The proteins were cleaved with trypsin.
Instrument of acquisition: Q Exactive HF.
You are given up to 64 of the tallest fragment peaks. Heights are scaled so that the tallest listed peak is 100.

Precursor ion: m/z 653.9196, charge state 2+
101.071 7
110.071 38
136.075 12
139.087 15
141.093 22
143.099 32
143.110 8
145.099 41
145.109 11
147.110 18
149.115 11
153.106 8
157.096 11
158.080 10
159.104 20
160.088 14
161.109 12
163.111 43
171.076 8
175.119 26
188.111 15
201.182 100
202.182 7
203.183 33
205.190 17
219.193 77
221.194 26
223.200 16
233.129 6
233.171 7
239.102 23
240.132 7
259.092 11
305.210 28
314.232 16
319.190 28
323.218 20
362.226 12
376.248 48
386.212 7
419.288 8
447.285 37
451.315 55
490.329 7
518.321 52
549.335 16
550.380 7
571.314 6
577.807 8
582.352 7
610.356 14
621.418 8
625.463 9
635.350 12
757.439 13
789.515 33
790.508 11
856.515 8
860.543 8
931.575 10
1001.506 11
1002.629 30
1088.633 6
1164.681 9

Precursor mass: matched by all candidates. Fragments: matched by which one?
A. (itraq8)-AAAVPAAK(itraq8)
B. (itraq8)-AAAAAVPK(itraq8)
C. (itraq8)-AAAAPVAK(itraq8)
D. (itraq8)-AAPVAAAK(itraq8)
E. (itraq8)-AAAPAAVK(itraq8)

Answer: E
The matched b and y ions number 8 for A, 8 for B, 9 for C, 6 for D and 11 for E.

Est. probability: 0.99
Peak identities: 240.132 [internal AAP], 305.210 [cleaved tag], 376.248 [b1], 419.288 [a2], 447.285 [b2], 451.315 [y1], 490.329 [a3], 518.321 [b3], 550.380 [y2], 621.418 [y3], 757.439 [b6], 789.515 [y5], 856.515 [b7], 860.543 [y6], 931.575 [y7]